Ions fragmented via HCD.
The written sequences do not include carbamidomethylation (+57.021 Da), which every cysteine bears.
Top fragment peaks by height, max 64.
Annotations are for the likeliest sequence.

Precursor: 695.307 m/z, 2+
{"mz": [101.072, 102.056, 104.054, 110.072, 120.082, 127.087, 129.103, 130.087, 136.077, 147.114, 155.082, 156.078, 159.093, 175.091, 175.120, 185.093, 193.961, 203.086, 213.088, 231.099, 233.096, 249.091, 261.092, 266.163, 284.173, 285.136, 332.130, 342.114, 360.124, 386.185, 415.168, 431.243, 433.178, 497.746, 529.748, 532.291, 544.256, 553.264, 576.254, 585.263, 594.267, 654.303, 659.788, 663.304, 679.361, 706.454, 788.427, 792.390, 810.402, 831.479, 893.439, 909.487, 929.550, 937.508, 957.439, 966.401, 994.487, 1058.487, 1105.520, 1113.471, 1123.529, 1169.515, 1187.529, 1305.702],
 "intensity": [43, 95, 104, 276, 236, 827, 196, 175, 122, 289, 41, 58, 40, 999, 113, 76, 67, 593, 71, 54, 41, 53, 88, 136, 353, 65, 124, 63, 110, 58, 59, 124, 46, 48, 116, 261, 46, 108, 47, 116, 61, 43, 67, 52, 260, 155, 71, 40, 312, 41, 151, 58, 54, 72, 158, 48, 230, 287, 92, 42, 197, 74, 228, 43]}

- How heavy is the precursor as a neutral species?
  1388.599 Da, from (m/z − 1.00728) × 2.

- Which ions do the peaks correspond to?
  a2 (175.091); b2 (203.086); y2 (284.173); y6 (810.402); y1 (147.114); y8 (1058.487); immonium H (110.072); y4 (532.291); y5 (679.361); immonium F (120.082); y8-CH4SO (994.487); y9 (1187.529); y9-CH4SO (1123.529); y1-H2O (129.103); y1-NH3 (130.087); y7 (957.439); y7-CH4SO (893.439); y2-H2O (266.163); y3 (431.243); b3 (332.130); y8 2+ (529.748); y9-H2O 2+ (585.263); immonium M (104.054); immonium E (102.056); int. ME (261.092); y9-H2O (1169.515); int. ET-H2O (213.088); y10 2+ (659.788); int. FH (285.136); y9 2+ (594.267); b4-H2O (415.168); int. TFH (386.185); int. ET (231.099); int. TM(ox) (249.091); p-CH4SO 2+ (663.304); y8-CH4SO 2+ (497.746); b4 (433.178); int. ME-CO (233.096); y6-H2O (792.390)

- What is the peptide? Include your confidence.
  AMETM(ox)MFTFHK
Posterior probability: 98%

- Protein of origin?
  Protein S100-A10 (S100A10, P60903), residues 8 to 18.

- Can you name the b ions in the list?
  b2, b3 and b4.

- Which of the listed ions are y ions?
  y1, y2, y3, y4, y5, y6, y7, y8, y9 and y10.

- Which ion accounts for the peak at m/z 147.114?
  m/z 147.114 is labelled y1, which refers to the last residue (K), charge 1+.